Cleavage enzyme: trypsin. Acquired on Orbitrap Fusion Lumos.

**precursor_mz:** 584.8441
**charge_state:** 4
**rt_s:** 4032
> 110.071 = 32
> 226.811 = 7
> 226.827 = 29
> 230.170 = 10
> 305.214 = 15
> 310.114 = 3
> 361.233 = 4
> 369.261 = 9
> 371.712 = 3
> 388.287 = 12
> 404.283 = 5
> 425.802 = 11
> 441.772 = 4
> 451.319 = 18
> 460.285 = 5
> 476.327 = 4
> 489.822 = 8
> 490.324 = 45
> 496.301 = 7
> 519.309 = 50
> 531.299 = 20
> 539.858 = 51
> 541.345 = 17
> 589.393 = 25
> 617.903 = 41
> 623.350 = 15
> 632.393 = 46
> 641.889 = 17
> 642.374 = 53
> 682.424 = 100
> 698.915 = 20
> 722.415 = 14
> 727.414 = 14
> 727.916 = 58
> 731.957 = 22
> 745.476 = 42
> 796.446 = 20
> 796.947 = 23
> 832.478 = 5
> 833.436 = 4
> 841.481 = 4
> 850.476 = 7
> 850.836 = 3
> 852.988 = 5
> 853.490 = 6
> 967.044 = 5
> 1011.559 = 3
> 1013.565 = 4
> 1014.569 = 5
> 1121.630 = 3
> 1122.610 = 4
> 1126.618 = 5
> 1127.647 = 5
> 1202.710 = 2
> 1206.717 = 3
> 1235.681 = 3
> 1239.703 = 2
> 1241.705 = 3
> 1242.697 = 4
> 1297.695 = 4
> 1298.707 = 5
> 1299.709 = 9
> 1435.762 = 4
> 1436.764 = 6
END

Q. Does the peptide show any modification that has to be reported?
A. Yes. Mods: a TMTpro tag on the N-terminus and a TMTpro tag on K8.

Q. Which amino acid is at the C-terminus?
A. The residue is arginine (R).

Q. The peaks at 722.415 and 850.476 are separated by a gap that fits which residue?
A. The spacing of 128.061 matches glutamine (Q), whose residue mass is 128.059.

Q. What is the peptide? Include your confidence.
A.
1) [+304.2071]-VDLLHGDK[+304.2071]QVYTLAR | secure

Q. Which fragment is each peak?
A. immonium H (110.071); cleaved tag (305.214); int HGD (310.114); b1 (404.283); b5++ (441.772); y4 (460.285); b8+++ (496.301); b2 (519.309); y11+++ (531.299); y5 (623.350); b3 (632.393); y8++ (641.889); y6 (722.415); y10++ (727.916); b4 (745.476); y11++ (796.446); y11++ isotope (796.947); y7 (850.476); y12++ (852.988); y12++ isotope (853.490); y14++ (967.044)

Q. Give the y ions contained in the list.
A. y4, y5, y6, y7, y8, y10, y11, y12 and y14.

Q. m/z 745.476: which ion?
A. The annotation at m/z 745.476 is b4, which stands for the first 4 residues (VDLL), charge 1+.